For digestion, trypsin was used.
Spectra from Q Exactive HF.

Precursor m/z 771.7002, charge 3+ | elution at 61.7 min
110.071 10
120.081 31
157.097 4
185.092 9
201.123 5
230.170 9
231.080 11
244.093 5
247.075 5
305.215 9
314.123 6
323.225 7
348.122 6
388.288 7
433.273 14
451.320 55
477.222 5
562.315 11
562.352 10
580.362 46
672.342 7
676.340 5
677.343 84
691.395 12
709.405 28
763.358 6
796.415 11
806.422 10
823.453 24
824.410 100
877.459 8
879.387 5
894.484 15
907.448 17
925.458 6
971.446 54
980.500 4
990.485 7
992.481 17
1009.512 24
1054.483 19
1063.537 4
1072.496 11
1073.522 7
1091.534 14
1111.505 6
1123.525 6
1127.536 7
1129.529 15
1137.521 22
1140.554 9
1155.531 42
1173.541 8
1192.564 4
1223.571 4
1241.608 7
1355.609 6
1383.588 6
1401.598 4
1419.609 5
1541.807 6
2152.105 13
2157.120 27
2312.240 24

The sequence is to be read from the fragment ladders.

The neutral mass of the precursor (m/z 771.7002, 3+) is 2312.079 Da.

We read the y series from the C-terminus, starting from water plus a proton (19.018):
y1 451.320: +432.302 = K(+304.21)
y2 580.362: +129.042 = E
y3 709.405: +129.043 = E
y4 823.453: +114.048 = N
y5 894.484: +71.031 = A
y6 1009.512: +115.028 = D
y7 1140.554: +131.042 = M
y8 1241.608: +101.054 = T
MH+ minus the last y ion: 1071.48 = a gap that this step does not resolve

b series read N-terminus first; origin at a proton (1.007):
b1 433.273: +432.266 = Q with the terminal +304.21
b2 562.315: +129.042 = E
b3 677.343: +115.028 = D
b4 824.410: +147.067 = F
b5 971.446: +147.036 = M(+15.99)
b6 1072.496: +101.050 = T
b7 1173.541: +101.045 = T
b9 1419.609: +246.068 = a gap, perhaps D + M

Matched peptide: [TMTpro]-QEDFM[Oxidation]TTMDANEEK[TMTpro]. Calculated mass: 2312.080 Da.

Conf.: almost certain, 99%
Explained peaks: 824.410 = b4, 677.343 = b3, 451.320 = y1, 971.446 = b5, 580.362 = y2, 1155.531 = b7-H2O, 120.081 = imm. F, 709.405 = y3, 823.453 = y4, 1009.512 = y6, 1054.483 = b6-H2O, 907.448 = b5-CH4SO, 992.481 = y6-NH3, 894.484 = y5, 433.273 = b1, 691.395 = y3-H2O, 562.315 = b2, 1072.496 = b6, 796.415 = a4, 562.352 = y2-H2O, 806.422 = y4-NH3, 305.215 = cleaved tag, 1140.554 = y7, 1173.541 = b7, 877.459 = y5-NH3, 1241.608 = y8, 1355.609 = b9-CH4SO, 1123.525 = y7-NH3, 348.122 = int TMD, 244.093 = int NE, 247.075 = int MD, 1419.609 = b9, 1401.598 = b9-H2O